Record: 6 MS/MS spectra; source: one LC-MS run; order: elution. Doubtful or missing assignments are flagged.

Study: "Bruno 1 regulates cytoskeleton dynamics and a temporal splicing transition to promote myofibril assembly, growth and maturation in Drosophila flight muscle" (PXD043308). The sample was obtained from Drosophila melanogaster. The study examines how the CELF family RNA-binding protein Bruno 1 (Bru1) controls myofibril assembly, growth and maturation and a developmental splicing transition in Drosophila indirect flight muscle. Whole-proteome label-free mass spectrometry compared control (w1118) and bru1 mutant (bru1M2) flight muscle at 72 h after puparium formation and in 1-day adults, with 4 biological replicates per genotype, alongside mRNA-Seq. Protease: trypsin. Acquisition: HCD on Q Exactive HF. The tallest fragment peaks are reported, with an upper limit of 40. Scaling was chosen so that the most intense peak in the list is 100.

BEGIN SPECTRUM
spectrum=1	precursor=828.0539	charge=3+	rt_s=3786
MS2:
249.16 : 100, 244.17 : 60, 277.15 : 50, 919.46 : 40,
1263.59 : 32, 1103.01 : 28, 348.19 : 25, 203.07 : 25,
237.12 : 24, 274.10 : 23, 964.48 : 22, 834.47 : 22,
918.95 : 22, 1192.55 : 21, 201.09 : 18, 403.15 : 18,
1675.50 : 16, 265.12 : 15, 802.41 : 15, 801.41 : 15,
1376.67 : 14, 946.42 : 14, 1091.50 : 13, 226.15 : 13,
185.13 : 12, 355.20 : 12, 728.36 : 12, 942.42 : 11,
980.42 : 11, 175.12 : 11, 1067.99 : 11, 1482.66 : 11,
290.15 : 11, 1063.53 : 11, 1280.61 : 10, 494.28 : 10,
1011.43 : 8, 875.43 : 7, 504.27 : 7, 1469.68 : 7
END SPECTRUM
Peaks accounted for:
| m/z | ion |
|---|---|
| 504.27 | y4 |
| 728.36 | y6 +SH |
| 875.43 | y7 +F |
| 1091.50 | y9 +SE |
| 1192.55 | y10 +T |
| 1263.59 | y11 +A |
| 1376.67 | y12 +L |
| 946.42 | y16++ |
| 1103.01 | y19++ +ALE |
| 277.15 | b2 +YL |
| 348.19 | b3 +A |
| 249.16 | a2 |
| 185.13 | internal LA |
What it could be:
* YLALESMC[Carbamidomethyl]HLATSEFSHEEVK selected as M+1	firm, 99%

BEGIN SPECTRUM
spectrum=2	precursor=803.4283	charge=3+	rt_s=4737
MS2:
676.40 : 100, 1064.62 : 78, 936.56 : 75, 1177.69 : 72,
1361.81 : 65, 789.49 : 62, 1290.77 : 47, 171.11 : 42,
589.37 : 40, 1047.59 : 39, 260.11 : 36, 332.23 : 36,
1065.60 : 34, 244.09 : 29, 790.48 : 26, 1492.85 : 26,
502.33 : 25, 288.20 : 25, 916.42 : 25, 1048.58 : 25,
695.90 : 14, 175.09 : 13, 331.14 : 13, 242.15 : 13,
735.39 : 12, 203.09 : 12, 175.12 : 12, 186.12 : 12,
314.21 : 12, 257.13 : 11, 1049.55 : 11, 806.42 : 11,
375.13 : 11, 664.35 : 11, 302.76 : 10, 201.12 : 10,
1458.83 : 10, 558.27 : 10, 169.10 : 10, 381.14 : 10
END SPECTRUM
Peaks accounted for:
| m/z | ion |
|---|---|
| 332.23 | y2 +K[Carbamidomethyl]K |
| 502.33 | y4 +GL |
| 589.37 | y5 +S |
| 676.40 | y6 +S |
| 789.49 | y7 +I |
| 936.56 | y8 +F |
| 1064.62 | y9 +Q |
| 1177.69 | y10 +L |
| 1290.77 | y11 +L |
| 1361.81 | y12 +A |
| 1492.85 | y13 +M |
| 171.11 | b2 +VA |
| 916.42 | b9 |
| 1047.59 | y9-NH3 |
| 175.09 | internal AM-CO |
| 201.12 | internal IS |
| 203.09 | internal AM |
| 242.15 | internal LQ |
| 244.09 | internal QD |
| 260.11 | internal MQ |
| 331.14 | internal AMQ |
| 375.13 | internal MQD |
What it could be:
* VAMQDATAQMALLQFISSGLK[Carbamidomethyl]K	fair, 65%
* VAMQDATAQMALLQFISSGLKK[Carbamidomethyl]	speculative, 10%
* something else	speculative, 25%

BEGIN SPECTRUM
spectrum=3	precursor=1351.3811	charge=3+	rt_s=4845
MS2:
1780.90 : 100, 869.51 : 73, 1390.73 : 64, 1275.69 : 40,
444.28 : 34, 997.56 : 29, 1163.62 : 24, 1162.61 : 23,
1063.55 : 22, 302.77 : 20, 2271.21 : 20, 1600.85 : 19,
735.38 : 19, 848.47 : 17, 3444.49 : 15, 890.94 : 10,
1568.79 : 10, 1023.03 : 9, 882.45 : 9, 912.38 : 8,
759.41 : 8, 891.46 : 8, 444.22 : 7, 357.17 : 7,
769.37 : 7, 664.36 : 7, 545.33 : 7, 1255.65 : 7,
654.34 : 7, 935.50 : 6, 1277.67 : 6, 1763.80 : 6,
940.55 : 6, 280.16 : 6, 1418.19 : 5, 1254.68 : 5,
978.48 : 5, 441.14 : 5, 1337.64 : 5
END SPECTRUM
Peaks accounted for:
| m/z | ion |
|---|---|
| 444.28 | y4 |
| 545.33 | y5 +T |
| 869.51 | y8 +PLN |
| 940.55 | y9 +A |
| 997.56 | y10 +G |
| 1254.68 | y12 +EQ |
| 1568.79 | y14 +WQ |
| 1780.90 | y16 +PD |
| 890.94 | y16++ |
| 735.38 | b8 |
| 848.47 | b9 +L |
| 935.50 | b10 +S |
| 1063.55 | b12 +GA |
| 1162.61 | b13 +V |
| 1275.69 | b14 +I |
| 1390.73 | b15 +D |
| 1600.85 | b17 +PI |
| 1023.03 | b21++ |
| 2271.21 | b23 +LI |
| 882.45 | y16-NH3++ |
| 357.17 | internal AEVG |
| 1163.62 | b13 isotope |
What it could be:
* AAEVGGHILSGAVIDPISLN[Deamidated]ELIPDWQEQGAPLNTPVTK selected as M+1	tentative, 45%
* AAEVGGHILSGAVIDPISLNELIPDWQEQGAPLNTPVTK selected as M+2	tentative, 45%
Source protein: Electron transfer flavoprotein-ubiquinone oxidoreductase (Etf-QO, Q7JWF1)

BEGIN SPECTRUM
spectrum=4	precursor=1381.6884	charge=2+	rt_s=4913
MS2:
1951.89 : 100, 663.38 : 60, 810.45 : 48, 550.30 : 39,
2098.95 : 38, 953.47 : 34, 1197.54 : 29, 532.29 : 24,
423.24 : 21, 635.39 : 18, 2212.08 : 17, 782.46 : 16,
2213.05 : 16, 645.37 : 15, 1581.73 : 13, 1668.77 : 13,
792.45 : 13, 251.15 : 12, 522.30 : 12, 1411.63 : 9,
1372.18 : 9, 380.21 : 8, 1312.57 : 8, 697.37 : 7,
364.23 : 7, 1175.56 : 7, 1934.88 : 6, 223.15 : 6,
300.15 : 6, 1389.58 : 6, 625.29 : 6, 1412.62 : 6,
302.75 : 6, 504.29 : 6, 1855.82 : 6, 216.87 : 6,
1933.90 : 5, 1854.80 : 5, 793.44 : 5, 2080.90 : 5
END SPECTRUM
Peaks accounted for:
| m/z | ion |
|---|---|
| 423.24 | y3 +TFR |
| 625.29 | y5 +SD |
| 953.47 | y8 +SQL |
| 1197.54 | y10 +ED |
| 1312.57 | y11 +D |
| 1411.63 | y12 +V |
| 1581.73 | y14 +GI |
| 1668.77 | y15 +S |
| 1951.89 | y17 +PW |
| 2098.95 | y18 +F |
| 300.15 | b3 +EGI |
| 550.30 | b5 +LH |
| 663.38 | b6 +L |
| 810.45 | b7 +F |
| 1933.90 | y17-H2O |
| 1934.88 | y17-NH3 |
| 532.29 | b5-H2O |
| 645.37 | b6-H2O |
| 792.45 | b7-H2O |
| 522.30 | a5 |
| 635.39 | a6 |
| 782.46 | a7 |
| 1372.18 | prec-H2O++ |
| 223.15 | internal LH-CO |
| 251.15 | internal LH |
| 364.23 | internal ILH |
What it could be:
* EGILHLFPWSGIVDEDSQLSDTFR selected as M+1	firm, 99%
Source protein: Proline dehydrogenase 1, mitochondrial (slgA, Q04499)

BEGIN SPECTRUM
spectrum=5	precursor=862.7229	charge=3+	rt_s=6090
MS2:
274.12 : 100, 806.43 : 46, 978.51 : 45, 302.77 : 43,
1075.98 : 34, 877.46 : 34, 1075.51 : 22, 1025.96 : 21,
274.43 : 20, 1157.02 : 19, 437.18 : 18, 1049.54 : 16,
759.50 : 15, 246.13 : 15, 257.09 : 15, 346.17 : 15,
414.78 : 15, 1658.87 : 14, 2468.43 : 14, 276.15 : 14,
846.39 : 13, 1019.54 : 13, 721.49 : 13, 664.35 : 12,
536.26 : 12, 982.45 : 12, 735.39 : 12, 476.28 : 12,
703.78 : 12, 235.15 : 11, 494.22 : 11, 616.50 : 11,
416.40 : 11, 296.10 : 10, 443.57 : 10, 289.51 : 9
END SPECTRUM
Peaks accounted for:
| m/z | ion |
|---|---|
| 276.15 | y2 +EK |
| 476.28 | y4 +SL |
| 664.35 | y6 +ST |
| 735.39 | y7 +A |
| 806.43 | y8 +A |
| 877.46 | y9 +A |
| 978.51 | y10 +T |
| 1049.54 | y11 +A |
| 1025.96 | y19++ |
| 1075.51 | y20++ +V |
| 1157.02 | y21++ +Y |
| 274.12 | b2 +LC[Carbamidomethyl] |
| 437.18 | b3 +Y |
| 536.26 | b4 +V |
| 246.13 | a2 |
What it could be:
* LC[Carbamidomethyl]YVALDFEQEMATAAASTSLEK + a potassium ion in place of a proton (+37.956 Da) (site open)	good, 90%

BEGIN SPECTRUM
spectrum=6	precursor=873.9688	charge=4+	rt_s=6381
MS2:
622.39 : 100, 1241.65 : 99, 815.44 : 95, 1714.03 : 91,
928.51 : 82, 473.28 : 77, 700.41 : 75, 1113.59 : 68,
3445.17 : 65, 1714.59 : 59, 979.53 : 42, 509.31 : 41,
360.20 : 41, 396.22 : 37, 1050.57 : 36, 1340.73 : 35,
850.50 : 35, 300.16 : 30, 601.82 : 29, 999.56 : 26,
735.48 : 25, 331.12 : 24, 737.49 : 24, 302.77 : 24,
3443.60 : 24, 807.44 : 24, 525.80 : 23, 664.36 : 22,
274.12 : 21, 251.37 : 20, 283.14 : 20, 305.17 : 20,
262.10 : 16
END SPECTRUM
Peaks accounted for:
| m/z | ion |
|---|---|
| 360.20 | y3 +QGR |
| 473.28 | y4 +I |
| 700.41 | y6 +NL |
| 815.44 | y7 +D |
| 928.51 | y8 +L |
| 999.56 | y9 +A |
| 1113.59 | y10 +N |
| 1241.65 | y11 +Q |
| 1340.73 | y12 +V |
| 283.14 | b3 +NPA |
| 396.22 | b4 +I |
| 509.31 | b5 +L |
| 622.39 | b6 +I |
| 735.48 | b7 +L |
| 850.50 | b8 +D |
| 979.53 | b9 +E |
| 1050.57 | b10 +A |
| 300.16 | internal ALD |
| 331.12 | internal SEN |
What it could be:
* NPAILILDEATSALDAVSENLVQNALDNLIQGR selected as M+2	good, 95%
Source protein: LD18126p (EG:171D11.2, Q8SWW9)